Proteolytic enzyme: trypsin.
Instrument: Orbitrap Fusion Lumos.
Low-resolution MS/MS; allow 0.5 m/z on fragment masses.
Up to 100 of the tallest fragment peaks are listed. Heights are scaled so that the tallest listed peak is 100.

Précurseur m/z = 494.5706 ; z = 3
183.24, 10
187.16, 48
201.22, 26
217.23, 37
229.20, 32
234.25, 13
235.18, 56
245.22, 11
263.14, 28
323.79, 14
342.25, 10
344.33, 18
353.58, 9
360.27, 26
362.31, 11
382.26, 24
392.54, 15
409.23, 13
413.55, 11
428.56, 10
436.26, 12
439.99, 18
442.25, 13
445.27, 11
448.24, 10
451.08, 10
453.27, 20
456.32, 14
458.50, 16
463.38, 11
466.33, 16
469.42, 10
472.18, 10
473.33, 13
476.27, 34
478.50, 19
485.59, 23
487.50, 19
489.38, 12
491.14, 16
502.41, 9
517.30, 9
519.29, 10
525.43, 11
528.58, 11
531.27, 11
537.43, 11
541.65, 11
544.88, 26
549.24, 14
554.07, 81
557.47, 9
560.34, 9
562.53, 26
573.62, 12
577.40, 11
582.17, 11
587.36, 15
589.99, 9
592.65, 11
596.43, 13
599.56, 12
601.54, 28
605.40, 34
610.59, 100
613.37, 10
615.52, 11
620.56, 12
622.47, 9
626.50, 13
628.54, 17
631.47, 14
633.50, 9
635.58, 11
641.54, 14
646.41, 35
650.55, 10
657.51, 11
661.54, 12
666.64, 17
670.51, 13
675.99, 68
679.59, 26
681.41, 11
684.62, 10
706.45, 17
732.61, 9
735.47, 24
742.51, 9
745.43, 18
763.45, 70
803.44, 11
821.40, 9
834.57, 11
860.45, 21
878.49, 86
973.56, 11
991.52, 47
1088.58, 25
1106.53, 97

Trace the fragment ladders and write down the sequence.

The neutral mass is 1480.690 Da for the 3+ precursor at m/z 494.5706.

The y ions, taken from the C-terminus, build up from water plus a proton (19.018):
y2 234.25: +215.23 = a gap that fits K/Q + S, or N + T (order open)
y3 362.31: +128.06 = K/Q
y4 476.27: +113.96 = N
y5 605.40: +129.13 = E
y6 706.45: +101.05 = T
y7 763.45: +57.00 = G
y8 878.49: +115.04 = D
y9 991.52: +113.03 = L/I
y10 1106.53: +115.01 = D
Delta (MH+ - last y): 375.17 = an unread stretch

From these steps alone: <375.17>DLDGTEN(K/Q)<215.23>. Any L could be I.

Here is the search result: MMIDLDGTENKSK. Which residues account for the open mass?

The gap of 375.17 is MMI, calculated 375.165.
The gap of 215.23 is SK, calculated 215.127.
Its calculated mass is 1480.690 Da, and the precursor gives 1480.690.

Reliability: secure
Peak assignments:
mz,ion
234.25,y2
235.18,a2
263.14,b2
360.27,b6^2+
362.31,y3
382.26,y7^2+
439.99,y8^2+
476.27,y4
554.07,y10^2+
587.36,y5-H2O
605.40,y5
610.59,y11^2+
675.99,y12^2+
706.45,y6
763.45,y7
878.49,y8
991.52,y9
1106.53,y10